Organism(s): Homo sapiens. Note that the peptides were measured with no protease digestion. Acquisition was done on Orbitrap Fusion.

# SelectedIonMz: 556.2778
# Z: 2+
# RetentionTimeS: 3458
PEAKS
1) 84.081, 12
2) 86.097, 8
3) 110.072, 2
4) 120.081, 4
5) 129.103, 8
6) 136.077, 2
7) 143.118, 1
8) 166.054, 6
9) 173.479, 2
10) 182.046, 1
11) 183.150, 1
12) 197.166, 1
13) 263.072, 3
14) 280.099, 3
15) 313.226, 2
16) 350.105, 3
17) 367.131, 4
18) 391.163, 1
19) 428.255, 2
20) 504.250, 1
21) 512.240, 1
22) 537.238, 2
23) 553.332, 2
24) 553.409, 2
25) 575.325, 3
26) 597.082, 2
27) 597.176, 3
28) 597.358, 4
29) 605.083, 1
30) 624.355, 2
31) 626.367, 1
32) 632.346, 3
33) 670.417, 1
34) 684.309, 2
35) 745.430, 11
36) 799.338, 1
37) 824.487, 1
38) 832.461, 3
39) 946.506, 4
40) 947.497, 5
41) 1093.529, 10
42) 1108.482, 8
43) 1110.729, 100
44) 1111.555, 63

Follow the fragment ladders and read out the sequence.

With a charge of 2+, the precursor at m/z 556.2778 amounts to 1110.541 Da as a neutral molecule.

With water plus a proton (19.018) as the starting point, the y ladder from the C-terminus reads:
y1 166.054: +147.036 = M(+15.99)
y2 280.099: +114.045 = N
y3 367.131: +87.032 = S
y5 537.238: +170.107 = a gap that may be A + V, or G + L/I (this step gives no order)
y6 684.309: +147.071 = F
y7 799.338: +115.029 = D
From the last y ion to the whole peptide (MH+): 312.21 = tentatively R + R

b series, read from the N-terminus, beginning at a proton (1.007):
b ion 313.226: +312.219 = tentatively R + R
b ion 428.255: +115.029 = D
b ion 575.325: +147.070 = F
b ion 632.346: +57.021 = G
b ion 745.430: +113.084 = L/I
b ion 832.461: +87.031 = S
b ion 946.506: +114.045 = N
Last b ion to whole peptide (MH+, less water): 147.03 = M(+15.99)

That gives <gap 312.219>DFGLSNM(ox); these steps do not settle the rest. L = Leu or Ile.

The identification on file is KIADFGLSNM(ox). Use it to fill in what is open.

KIA weighs 312.216, for the gap of 312.219.
The whole peptide comes to 1110.538 Da, against 1110.541 measured.

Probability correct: 99%
Explained peaks: 84.081 = imm(K-NH3); 86.097 = imm(L/I); 120.081 = imm(F); 166.054 = y1; 263.072 = y2-NH3; 280.099 = y2; 313.226 = b3; 350.105 = y3-NH3; 367.131 = y3; 391.163 = internal-ADFG; 428.255 = b4; 537.238 = y5; 575.325 = b5; 632.346 = b6; 684.309 = y6; 745.430 = b7; 799.338 = y7; 832.461 = b8; 946.506 = b9; 1111.555 = precursor